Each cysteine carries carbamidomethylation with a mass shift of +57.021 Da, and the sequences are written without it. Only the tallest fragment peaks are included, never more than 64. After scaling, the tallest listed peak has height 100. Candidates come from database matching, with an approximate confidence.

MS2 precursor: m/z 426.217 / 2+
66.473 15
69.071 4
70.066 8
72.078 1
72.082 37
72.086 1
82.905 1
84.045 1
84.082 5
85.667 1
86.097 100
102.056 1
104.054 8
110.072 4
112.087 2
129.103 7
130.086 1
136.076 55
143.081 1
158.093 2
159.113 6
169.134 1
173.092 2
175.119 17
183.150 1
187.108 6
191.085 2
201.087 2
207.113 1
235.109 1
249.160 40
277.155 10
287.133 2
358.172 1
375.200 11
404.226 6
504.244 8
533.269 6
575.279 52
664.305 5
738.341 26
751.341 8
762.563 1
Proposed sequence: IYAEAER (secure)
Formula: C37H58N10O13
Calculated monoisotopic mass: 850.4185 Da
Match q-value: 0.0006
Ion assignments:
immonium E-H2O 84.045
immonium L/I 86.097
immonium E 102.056
immonium R-NH3 112.087
immonium Y 136.076
y1-NH3 158.093
int(AE-CO) 173.092
y1 175.119
int(AE) 201.087
int(YA-CO) 207.113
int(YA) 235.109
a2 249.160
b2 277.155
y2-NH3 287.133
y3-NH3 358.172
y3 375.200
y4 504.244
y5 575.279
y6 738.341

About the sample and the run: Sample species: Paracoccus denitrificans PD1222. Mid-exponential cells in minimal medium with succinate or glycolate; SDS lysis with heat and sonication, TCEP reduction, iodoacetamide alkylation, SP3 cleanup, trypsin digestion, C18 desalting; LC-MS/MS on Q Exactive. Conditions of this sample: strain: PD1222; material: cells; time: mid-exponential phase; extract: SDS lysate, tryptic peptides (SP3). Protease used: trypsin. Tandem mass spectra were obtained on Q Exactive.